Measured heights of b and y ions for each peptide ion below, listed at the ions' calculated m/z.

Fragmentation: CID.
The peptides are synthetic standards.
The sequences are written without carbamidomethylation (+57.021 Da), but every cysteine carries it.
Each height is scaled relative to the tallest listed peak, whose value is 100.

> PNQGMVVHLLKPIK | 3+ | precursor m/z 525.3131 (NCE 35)
<pre>
179.128  1 y3++
212.103  21 b2+
243.176  3 y4++
260.197  3 y2+
340.162  17 b3+
356.260  3 y6++
357.250  13 y3+
397.183  4 b4+
424.789  31 y7++
432.213  38 b8++
474.324  20 y8++
485.345  7 y4+
488.755  22 b9++
523.858  1 y9++
545.297  3 b10++
589.378  6 y10++
598.429  24 y5+
609.345  22 b11++
617.889  74 y11++
627.292  12 b6+
657.871  9 b12++
681.918  71 y12++
711.513  23 y6+
714.413  42 b13++
726.360  12 b7+
738.940  100 y13++
848.572  9 y7+
863.419  3 b8+
947.640  2 y8+
976.503  1 b9+
1046.708  1 y9+
1089.587  6 b10+
1177.749  1 y10+
1217.682  2 b11+
1234.770  1 y11+
1314.735  1 b12+
</pre>

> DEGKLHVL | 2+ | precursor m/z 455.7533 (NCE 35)
<pre>
132.102  2 y1+
231.170  23 y2+
245.077  43 b2+
302.098  3 b3+
305.208  1 y5++
333.719  50 y6++
340.672  33 b6++
368.229  10 y3+
390.206  100 b7++
398.240  47 y7++
430.193  3 b4+
481.313  15 y4+
543.277  5 b5+
609.408  6 y5+
666.430  69 y6+
680.336  65 b6+
779.405  8 b7+
795.472  1 y7+
</pre>

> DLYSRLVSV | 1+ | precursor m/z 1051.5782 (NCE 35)
<pre>
304.187  1 y3+
392.182  2 b3+
417.271  1 y4+
479.214  1 b4+
573.372  2 y5+
635.315  10 b5+
660.404  2 y6+
748.399  3 b6+
823.467  3 y7+
847.467  5 b7+
934.499  7 b8+
936.551  100 y8+
</pre>

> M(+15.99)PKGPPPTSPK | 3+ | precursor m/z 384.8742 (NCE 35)
<pre>
147.113  1 y1+
166.102  1 y3++
187.099  1 b3++
244.166  3 y2+
245.095  3 b2+
264.136  47 b5++
265.153  5 y5++
312.662  100 b6++
313.679  15 y6++
331.198  3 y3+
361.189  12 b7++
362.205  1 y7++
373.190  22 b3+
390.716  1 y8++
411.713  3 b8++
430.212  4 b4+
432.245  14 y4+
454.764  2 y9++
455.229  2 b9++
503.290  7 y10++
503.755  6 b10++
527.265  18 b5+
529.298  80 y5+
624.317  1 b6+
626.351  12 y6+
721.370  1 b7+
780.425  1 y8+
909.450  1 b9+
</pre>

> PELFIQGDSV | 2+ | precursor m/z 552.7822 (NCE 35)
<pre>
205.118  7 y2+
227.103  3 b2+
320.145  2 y3+
340.187  8 b3+
377.167  38 y4+
487.255  35 b4+
505.225  74 y5+
600.339  76 b5+
618.309  15 y6+
728.398  100 b6+
765.378  8 y7+
785.419  5 b7+
878.462  2 y8+
900.446  15 b8+
987.478  10 b9+
1007.504  1 y9+
</pre>

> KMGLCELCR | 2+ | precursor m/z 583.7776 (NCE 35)
<pre>
175.119  3 y1+
260.143  6 b2+
289.142  1 y4++
317.164  2 b3+
335.150  9 y2+
360.164  1 b6++
369.157  2 y5++
416.706  1 b7++
425.699  3 y6++
430.248  7 b4+
448.234  15 y3+
454.210  4 y7++
496.722  1 b8++
519.730  22 y8++
577.276  14 y4+
590.279  1 b5+
719.321  9 b6+
737.307  45 y5+
832.406  8 b7+
850.391  11 y6+
907.412  100 y7+
992.436  7 b8+
1038.453  82 y8+
</pre>

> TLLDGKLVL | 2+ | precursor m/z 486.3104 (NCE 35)
<pre>
215.139  41 b2+
231.170  3 y2+
236.678  1 y4++
265.189  1 y5++
314.687  1 b6++
322.703  1 y6++
328.223  12 b3+
344.254  1 y3+
371.229  1 b7++
379.245  8 y7++
420.763  16 b8++
435.787  2 y8++
443.250  9 b4+
472.349  2 y4+
500.271  1 b5+
529.371  10 y5+
628.366  3 b6+
644.398  32 y6+
741.451  10 b7+
757.482  100 y7+
840.519  44 b8+
870.566  1 y8+
</pre>

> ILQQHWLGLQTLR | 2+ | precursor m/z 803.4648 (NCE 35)
<pre>
227.175  1 b2+
288.203  2 y2+
344.211  1 y6++
355.234  5 b3+
389.251  9 y3+
460.261  1 b7++
483.293  6 b4+
493.793  1 y8++
517.309  18 y4+
545.314  1 b9++
562.322  11 y9++
609.343  2 b10++
620.352  25 b5+
626.352  4 y10++
630.393  18 y5+
659.867  2 b11++
687.415  88 y6+
690.381  19 y11++
716.409  1 b12++
746.923  32 y12++
800.499  3 y7+
806.431  7 b6+
919.515  46 b7+
976.536  9 b8+
986.578  100 y8+
1089.620  18 b9+
1123.637  75 y9+
1217.679  9 b10+
1251.696  25 y10+
1318.727  3 b11+
1379.754  7 y11+
1431.811  6 b12+
</pre>

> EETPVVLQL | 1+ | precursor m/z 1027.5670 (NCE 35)
<pre>
360.140  2 b3+
373.245  3 y3+
457.193  1 b4+
472.313  9 y4+
556.261  8 b5+
571.381  1 y5+
655.330  52 b6+
668.434  73 y6+
768.414  85 b7+
769.482  30 y7+
896.472  100 b8+
898.524  1 y8+
</pre>

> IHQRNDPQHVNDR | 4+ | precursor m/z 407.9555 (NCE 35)
<pre>
175.119  20 y1+
179.108  1 b4+++
190.108  1 b3++
214.110  1 y5+++
251.150  32 b2+
252.132  5 y4++
256.796  2 y6+++
268.159  2 b4++
290.146  1 y2+
320.662  8 y5++
325.180  7 b5++
330.502  8 b8+++
365.504  3 y9+++
376.188  21 b9+++
379.209  3 b3+
382.694  100 b6++
384.691  3 y6++
404.189  8 y3+
417.538  2 y10+++
431.220  1 b7++
433.217  87 y7++
460.224  41 y11+++
485.568  2 b12+++
495.249  17 b8++
503.257  20 y4+
505.910  55 y12+++
563.779  21 b9++
640.316  14 y5+
649.353  1 b5+
865.427  2 y7+
989.491  3 b8+
</pre>

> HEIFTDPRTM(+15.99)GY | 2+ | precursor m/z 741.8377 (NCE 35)
<pre>
239.103  10 y2+
267.109  100 b2+
372.172  5 b6++
380.193  67 b3+
386.138  1 y3+
428.187  1 y7++
478.711  2 y8++
487.186  4 y4+
527.261  52 b4+
549.272  1 b9++
552.245  3 y9++
622.790  4 b10++
628.309  24 b5+
643.287  4 y5+
651.301  5 b11++
673.308  4 y11++
740.340  1 y6+
743.336  2 b6+
840.389  1 b7+
855.367  15 y7+
956.414  26 y8+
996.490  3 b8+
1097.537  1 b9+
1103.483  67 y9+
1216.567  97 y10+
1244.573  1 b10+
1345.609  16 y11+
</pre>

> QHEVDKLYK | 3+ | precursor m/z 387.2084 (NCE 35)
<pre>
147.113  16 y1+
198.087  1 b3++
212.134  4 y3++
266.125  4 b2+
276.181  100 y4++
305.135  1 b5++
310.176  14 y2+
333.695  15 y5++
369.182  21 b6++
383.229  48 y6++
395.167  5 b3+
423.260  36 y3+
447.750  47 y7++
494.236  5 b4+
507.256  63 b8++
516.280  31 y8++
551.355  13 y4+
609.263  5 b5+
666.382  9 y5+
850.442  2 b7+
</pre>